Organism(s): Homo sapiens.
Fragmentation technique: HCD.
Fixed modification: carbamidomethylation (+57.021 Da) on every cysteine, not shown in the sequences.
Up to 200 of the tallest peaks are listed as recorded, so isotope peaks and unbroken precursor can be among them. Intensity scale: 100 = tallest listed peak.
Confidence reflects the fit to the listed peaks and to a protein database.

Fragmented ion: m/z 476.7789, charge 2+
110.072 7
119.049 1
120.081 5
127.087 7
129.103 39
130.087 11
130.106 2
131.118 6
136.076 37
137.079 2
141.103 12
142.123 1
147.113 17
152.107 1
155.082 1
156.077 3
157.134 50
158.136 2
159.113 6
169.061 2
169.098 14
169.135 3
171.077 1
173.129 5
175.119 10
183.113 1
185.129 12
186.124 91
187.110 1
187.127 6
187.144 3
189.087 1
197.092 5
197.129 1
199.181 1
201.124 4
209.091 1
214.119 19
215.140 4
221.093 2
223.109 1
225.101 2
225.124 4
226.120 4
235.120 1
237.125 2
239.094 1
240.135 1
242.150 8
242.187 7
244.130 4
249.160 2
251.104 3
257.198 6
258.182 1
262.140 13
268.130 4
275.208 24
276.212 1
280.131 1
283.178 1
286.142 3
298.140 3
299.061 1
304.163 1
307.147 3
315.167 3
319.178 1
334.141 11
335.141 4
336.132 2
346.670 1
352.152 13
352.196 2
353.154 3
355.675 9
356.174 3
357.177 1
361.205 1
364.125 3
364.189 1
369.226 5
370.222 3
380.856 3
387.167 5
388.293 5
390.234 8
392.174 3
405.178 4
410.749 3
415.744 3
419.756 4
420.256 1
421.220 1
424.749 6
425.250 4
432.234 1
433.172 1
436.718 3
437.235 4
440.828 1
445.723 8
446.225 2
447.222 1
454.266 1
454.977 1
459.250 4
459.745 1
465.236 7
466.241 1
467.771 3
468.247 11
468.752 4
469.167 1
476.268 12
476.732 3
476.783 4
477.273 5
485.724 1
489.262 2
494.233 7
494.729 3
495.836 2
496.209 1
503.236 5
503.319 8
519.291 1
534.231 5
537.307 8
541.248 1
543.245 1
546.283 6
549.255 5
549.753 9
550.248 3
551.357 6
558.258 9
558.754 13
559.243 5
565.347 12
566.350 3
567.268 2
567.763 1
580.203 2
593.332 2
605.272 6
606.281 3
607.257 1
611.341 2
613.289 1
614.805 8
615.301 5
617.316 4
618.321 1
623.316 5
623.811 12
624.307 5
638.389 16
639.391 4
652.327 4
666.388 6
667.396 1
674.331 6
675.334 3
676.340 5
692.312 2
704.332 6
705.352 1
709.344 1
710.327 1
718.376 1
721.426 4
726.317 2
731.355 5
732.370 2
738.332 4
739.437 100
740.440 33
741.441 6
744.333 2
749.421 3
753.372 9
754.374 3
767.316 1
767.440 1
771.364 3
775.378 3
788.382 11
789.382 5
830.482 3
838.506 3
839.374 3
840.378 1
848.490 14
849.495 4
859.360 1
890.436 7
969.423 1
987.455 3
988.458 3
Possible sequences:
#1 NVTSYLKK: firm
Formula: C43H73N11O13 | Calculated monoisotopic mass: 951.5389 Da | Matched intensity: 43% | Protein's organism: Homo sapiens | Neutral mass: 951.543 Da | Stretches of unproven order: none
Ions assigned:
147.113  y(1)
275.208  y(2)
388.293  y(3)
551.357  y(4)
638.389  y(5)
739.437  y(6)
370.222  y(6) 2+
838.506  y(7)
419.756  y(7) 2+
214.119  b(2)
315.167  b(3)
129.103  y(1)-H2O
130.087  y(1)-NH3
257.198  y(2)-H2O
258.182  y(2)-NH3
721.426  y(6)-H2O
410.749  y(7)-H2O 2+
197.092  b(2)-NH3
298.140  b(3)-NH3
186.124  a(2)
467.771  parent-H2O 2+
334.141  internal-TSY-H2O
352.152  internal-TSY
364.189  internal-SYL
465.236  internal-TSYL
136.076  imm Y
130.106  y(1)-H2O iso1
137.079  imm Y iso1
187.127  a(2) iso1
276.212  y(2) iso1
335.141  internal-TSY-H2O iso1
353.154  internal-TSY iso1
420.256  y(7) 2+ iso1
466.241  internal-TSYL iso1
639.391  y(5) iso1
740.440  y(6) iso1
741.441  y(6) iso2